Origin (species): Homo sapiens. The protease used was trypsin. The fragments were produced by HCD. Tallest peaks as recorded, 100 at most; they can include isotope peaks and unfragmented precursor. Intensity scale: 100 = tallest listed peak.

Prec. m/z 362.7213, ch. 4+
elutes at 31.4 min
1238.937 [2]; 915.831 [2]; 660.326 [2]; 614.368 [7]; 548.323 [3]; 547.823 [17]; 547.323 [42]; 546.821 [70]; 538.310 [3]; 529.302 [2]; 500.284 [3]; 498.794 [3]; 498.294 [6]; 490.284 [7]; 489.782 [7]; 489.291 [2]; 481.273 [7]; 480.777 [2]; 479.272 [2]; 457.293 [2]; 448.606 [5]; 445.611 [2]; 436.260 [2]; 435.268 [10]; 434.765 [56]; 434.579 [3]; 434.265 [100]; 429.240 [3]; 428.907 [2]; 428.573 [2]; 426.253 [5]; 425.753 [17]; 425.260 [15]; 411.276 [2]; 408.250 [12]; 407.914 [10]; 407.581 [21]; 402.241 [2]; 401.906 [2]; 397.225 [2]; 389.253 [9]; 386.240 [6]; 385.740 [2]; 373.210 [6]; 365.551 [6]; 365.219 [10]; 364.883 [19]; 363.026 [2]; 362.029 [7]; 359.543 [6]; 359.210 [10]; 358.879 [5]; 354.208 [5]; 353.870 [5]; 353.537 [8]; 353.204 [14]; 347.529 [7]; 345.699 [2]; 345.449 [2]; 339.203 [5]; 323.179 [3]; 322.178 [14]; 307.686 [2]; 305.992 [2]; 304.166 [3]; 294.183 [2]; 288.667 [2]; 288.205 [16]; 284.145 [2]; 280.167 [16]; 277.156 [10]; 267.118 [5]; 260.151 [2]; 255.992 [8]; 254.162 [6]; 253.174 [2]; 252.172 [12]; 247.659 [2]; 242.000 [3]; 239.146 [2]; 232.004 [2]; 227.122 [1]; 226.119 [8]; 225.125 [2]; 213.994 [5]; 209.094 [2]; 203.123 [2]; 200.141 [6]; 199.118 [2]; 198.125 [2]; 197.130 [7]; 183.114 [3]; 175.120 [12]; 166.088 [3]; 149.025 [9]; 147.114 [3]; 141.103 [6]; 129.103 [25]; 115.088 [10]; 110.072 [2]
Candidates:
- NLKPQPRPQTLR (0.99)
Modified residues: none | Calculated monoisotopic mass: 1446.8419 Da | Mass error: +9.8 ppm | Bond coverage: 9 of 11 | Protein: Dual specificity tyrosine-phosphorylation-regulated kinase 4 (DYRK4, Q9NR20) | Observed mass: 1446.856 Da
Peak labels:
175.120	y1
198.125	internal PQ-CO
200.141	a2
226.119	internal PQ
227.122	internal PQ M+1
254.162	internal PR
288.205	y2
307.686	y5++
339.203	b3-NH3
364.883	y9+++
365.219	y9+++ M+1
365.551	y9+++ M+2
385.740	y6++
389.253	y3
407.581	y10+++
407.914	y10+++ M+1
408.250	y10+++ M+2
425.260	y7-H2O++
425.753	y7-NH3++
426.253	y7-NH3++ M+1
434.265	y7++
434.765	y7++ M+1
435.268	y7++ M+2
436.260	b4-NH3
479.272	internal PQPR
489.291	y8-H2O++
489.782	y8-NH3++
490.284	y8-NH3++ M+1
498.294	y8++
498.794	y8++ M+1
500.284	y4-NH3
538.310	y9-NH3++
546.821	y9++
547.323	y9++ M+1
547.823	y9++ M+2
548.323	y9++ M+3
614.368	y5